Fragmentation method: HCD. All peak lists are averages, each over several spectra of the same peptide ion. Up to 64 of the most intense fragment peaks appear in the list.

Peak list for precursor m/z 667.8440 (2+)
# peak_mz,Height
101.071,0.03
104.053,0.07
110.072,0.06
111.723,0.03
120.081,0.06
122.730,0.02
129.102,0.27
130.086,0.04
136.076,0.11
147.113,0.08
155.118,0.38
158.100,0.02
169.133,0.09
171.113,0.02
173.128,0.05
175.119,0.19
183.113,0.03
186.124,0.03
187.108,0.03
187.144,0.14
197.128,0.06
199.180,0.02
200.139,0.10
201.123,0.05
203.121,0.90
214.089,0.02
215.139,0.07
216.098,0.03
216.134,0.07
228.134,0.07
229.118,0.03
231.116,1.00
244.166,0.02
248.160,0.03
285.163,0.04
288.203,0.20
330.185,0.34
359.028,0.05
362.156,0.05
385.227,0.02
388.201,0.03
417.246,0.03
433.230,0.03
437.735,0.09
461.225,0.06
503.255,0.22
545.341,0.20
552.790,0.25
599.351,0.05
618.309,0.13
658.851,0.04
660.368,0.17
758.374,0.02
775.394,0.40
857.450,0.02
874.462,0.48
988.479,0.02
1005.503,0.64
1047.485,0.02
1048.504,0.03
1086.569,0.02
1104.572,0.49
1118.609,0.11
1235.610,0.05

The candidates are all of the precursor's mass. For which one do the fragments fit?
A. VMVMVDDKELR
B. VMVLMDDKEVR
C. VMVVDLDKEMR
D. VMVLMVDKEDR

A - VMVMVDDKELR. Matched b and y ions: 19 for A, 9 for B, 9 for C and 9 for D.

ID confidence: 0.99
Fragment assignments:
104.05 immonium M
175.12 y1
203.12 a2
231.12 b2
288.20 y2
330.19 b3
362.16 internal MVM
388.20 y6^2
417.25 y3
433.23 a4
437.74 y7^2
461.23 b4
503.26 y8^2
545.34 y4
552.79 y9^2
618.31 y10^2
660.37 y5
758.37 y6-NH3
775.39 y6
874.46 y7
988.48 y8-NH3
1005.50 y8
1047.49 b9
1048.50 b9 isotope
1086.57 y9-H2O
1104.57 y9
1235.61 y10